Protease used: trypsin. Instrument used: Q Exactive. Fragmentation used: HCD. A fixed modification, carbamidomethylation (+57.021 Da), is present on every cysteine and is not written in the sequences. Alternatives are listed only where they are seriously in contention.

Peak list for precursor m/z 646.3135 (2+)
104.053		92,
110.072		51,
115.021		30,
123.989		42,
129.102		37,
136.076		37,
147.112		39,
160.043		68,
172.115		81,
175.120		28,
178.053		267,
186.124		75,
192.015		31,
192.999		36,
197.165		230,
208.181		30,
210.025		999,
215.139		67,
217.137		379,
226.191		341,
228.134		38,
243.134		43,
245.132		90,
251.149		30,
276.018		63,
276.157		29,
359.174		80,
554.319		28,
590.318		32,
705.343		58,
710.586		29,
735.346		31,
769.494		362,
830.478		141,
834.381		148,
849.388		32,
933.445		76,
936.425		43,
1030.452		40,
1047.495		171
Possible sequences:
1. MLNVEDNSIEK | 99%
Elemental formula: C53H90N14O21S
Monoisotopic mass: 1290.6126 Da
Precursor mass error: -0.1 ppm
Cleavages seen: 7 of 10
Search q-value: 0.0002
Order not shown by the fragments: M1-L2, N7-I9
Interpreted peaks: {"imm. M": 104.053, "y1-H2O": 129.102, "y1": 147.112, "a2": 217.137, "b2": 245.132, "y2": 276.157, "b3": 359.174, "y5": 590.318, "y6": 705.343, "y7": 834.381, "y8": 933.445, "y9-NH3": 1030.452, "y9": 1047.495}